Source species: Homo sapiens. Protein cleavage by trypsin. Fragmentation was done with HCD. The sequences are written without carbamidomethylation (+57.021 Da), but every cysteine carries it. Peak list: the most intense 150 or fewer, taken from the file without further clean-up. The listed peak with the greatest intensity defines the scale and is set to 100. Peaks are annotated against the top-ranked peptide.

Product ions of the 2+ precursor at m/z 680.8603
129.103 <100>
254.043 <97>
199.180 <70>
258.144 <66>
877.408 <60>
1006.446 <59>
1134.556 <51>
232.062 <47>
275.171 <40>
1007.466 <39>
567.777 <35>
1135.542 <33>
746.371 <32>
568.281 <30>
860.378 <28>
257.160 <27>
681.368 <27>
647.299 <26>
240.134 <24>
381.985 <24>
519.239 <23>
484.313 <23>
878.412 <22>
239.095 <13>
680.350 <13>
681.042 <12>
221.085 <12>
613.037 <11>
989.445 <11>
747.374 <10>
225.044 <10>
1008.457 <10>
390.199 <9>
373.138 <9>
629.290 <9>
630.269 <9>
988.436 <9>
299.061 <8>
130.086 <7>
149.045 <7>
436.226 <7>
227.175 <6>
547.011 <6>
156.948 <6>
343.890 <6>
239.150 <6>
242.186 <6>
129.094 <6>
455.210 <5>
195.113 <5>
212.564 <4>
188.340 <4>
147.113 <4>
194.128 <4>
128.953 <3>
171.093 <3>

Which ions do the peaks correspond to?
{"147.113": "y1 +K", "275.171": "y2 +Q", "390.199": "y3 +D", "519.239": "y4 +E", "647.299": "y5 +Q", "746.371": "y6 +V", "877.408": "y7 +M", "1006.446": "y8 +E", "1134.556": "y9 +K", "567.777": "y9^2", "227.175": "b2 +LI", "484.313": "b4 +KE", "129.103": "y1-H2O", "130.086": "y1-NH3", "257.160": "y2-H2O", "258.144": "y2-NH3", "629.290": "y5-H2O", "630.269": "y5-NH3", "860.378": "y7-NH3", "988.436": "y8-H2O", "199.180": "a2", "242.186": "int. IK", "373.138": "int. QED", "568.281": "y9^2 iso1", "747.374": "y6 iso1", "878.412": "y7 iso1", "989.445": "y8-H2O iso1"}

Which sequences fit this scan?
- LIKEMVQEDQK	confident

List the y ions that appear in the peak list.
y1, y2, y3, y4, y5, y6, y7, y8 and y9.